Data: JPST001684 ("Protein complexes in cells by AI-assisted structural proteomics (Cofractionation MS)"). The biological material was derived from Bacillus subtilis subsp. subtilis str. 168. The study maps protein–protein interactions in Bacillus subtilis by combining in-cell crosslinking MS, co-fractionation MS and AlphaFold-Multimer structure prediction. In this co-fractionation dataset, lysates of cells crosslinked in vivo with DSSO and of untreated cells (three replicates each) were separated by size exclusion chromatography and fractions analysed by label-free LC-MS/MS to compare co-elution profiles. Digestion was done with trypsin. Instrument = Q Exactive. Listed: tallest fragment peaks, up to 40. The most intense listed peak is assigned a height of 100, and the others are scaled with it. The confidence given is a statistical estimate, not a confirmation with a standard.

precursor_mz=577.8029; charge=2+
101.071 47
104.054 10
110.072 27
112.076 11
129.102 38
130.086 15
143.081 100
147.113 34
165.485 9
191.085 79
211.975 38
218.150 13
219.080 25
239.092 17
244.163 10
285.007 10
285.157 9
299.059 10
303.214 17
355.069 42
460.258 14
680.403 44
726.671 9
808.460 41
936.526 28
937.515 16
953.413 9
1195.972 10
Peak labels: [(147.11, "y1 +K"), (303.21, "y2 +R"), (680.40, "y5 +TYI"), (808.46, "y6 +Q"), (936.53, "y7 +Q"), (219.08, "b2 +SM"), (129.10, "y1-H2O"), (130.09, "y1-NH3"), (460.26, "y7-NH3²⁺"), (191.09, "a2"), (101.07, "immonium Q"), (104.05, "immonium M")]
Ranking:
1. SMQQTYIRK	firm, 99%
Modifications: none
Chemical formula: C49H83N15O15S
Calculated monoisotopic mass: 1153.5914 Da
Explained intensity: 54%
Bond coverage: 5 of 8
Source protein: Uncharacterized ABC transporter ATP-binding protein YfmR (yfmR, O06476)
Protein's organism: Bacillus subtilis
Stretches of unproven order: S1-M2, T5-I7